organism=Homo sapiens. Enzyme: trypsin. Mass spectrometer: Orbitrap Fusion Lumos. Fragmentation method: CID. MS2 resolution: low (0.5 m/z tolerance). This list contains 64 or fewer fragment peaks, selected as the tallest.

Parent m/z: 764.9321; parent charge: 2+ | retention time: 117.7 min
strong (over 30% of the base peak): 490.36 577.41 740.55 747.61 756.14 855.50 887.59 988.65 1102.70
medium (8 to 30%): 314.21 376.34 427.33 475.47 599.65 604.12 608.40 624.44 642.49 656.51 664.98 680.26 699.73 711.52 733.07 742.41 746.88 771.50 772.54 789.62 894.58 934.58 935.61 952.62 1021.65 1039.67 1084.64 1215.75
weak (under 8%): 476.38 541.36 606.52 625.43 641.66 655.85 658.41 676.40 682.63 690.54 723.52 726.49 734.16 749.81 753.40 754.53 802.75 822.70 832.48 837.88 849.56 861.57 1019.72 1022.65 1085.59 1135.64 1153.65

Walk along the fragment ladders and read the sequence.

Since the precursor at m/z 764.9321 has charge 2+, its neutral mass is 1527.850 Da.

y series, reading in from the C-terminus, initial value water plus a proton (19.018):
y1 376.34: +357.32 = K(+229.16)
y2 490.36: +114.02 = N
y3 577.41: +87.05 = S
y4 740.55: +163.14 = Y
y5 887.59: +147.04 = F
y6 988.65: +101.06 = T
y7 1102.70: +114.05 = N
y8 1215.75: +113.05 = L/I
Remaining mass between the last y ion and MH+: 313.11 = a stretch that the mass alone does not identify

b series, reading in from the N-terminus, initial value a proton (1.007):
b ion 314.21: +313.20 = a stretch that the mass alone does not identify
b ion 427.33: +113.12 = L/I
b ion 541.36: +114.03 = N
b ion 642.49: +101.13 = T
b ion 789.62: +147.13 = F
b ion 952.62: +163.00 = Y
b ion 1039.67: +87.05 = S
b ion 1153.65: +113.98 = N
Between the last b ion and the whole peptide (MH+ - H2O): 357.20 = K(+229.16)

So far the sequence reads [313.20 Da]LNTFYSNK[TMT6plex], with masses in place of the unread parts. Each L may be isoleucine.

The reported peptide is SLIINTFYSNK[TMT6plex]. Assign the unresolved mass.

313.20: SLI, 313.200 by calculation
Its calculated mass is 1527.850 Da, and the precursor gives 1527.850.

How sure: 0.99
Peak assignments:
| m/z | ion |
|---|---|
| 314.21 | b3 |
| 376.34 | y1 |
| 427.33 | b4 |
| 490.36 | y2 |
| 541.36 | b5 |
| 577.41 | y3 |
| 608.40 | y8 2+ |
| 624.44 | b6-H2O |
| 642.49 | b6 |
| 664.98 | y9 2+ |
| 723.52 | y4-NH3 |
| 740.55 | y4 |
| 756.14 | p-H2O 2+ |
| 771.50 | b7-H2O |
| 772.54 | b7-NH3 |
| 789.62 | b7 |
| 887.59 | y5 |
| 934.58 | b8-H2O |
| 935.61 | b8-NH3 |
| 952.62 | b8 |
| 988.65 | y6 |
| 1021.65 | b9-H2O |
| 1039.67 | b9 |
| 1084.64 | y7-H2O |
| 1102.70 | y7 |
| 1135.64 | b10-H2O |
| 1153.65 | b10 |
| 1215.75 | y8 |